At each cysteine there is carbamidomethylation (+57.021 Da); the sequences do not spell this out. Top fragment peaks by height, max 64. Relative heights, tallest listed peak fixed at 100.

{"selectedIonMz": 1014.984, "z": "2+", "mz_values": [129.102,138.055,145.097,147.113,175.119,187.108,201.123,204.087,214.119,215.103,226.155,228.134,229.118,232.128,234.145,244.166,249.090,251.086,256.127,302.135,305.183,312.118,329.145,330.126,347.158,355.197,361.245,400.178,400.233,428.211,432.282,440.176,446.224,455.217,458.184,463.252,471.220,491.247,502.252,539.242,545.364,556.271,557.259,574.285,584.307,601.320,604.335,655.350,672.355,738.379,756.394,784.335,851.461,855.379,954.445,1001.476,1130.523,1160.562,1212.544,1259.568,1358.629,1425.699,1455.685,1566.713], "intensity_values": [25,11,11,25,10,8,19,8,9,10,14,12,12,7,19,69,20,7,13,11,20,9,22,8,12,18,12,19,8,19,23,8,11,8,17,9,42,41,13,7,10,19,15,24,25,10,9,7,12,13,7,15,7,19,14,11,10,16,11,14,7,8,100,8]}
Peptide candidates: unassigned
Neutral mass: 2027.953 Da

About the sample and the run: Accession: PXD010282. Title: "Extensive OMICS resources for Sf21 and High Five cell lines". Organisms in this study: Spodoptera frugiperda and Trichoplusia ni. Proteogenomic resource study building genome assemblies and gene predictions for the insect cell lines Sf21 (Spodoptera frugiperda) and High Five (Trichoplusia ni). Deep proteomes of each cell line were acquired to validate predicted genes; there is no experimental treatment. The sample: strain: Sf21; material: cells; extract: tryptic peptides, high pH reversed-phase prefractionated; method: MaxQuant Andromeda peak list, HCD FTMS. The proteins had been digested by trypsin. Fragment peaks have been charge-reduced to 1+ wherever their charge could be determined.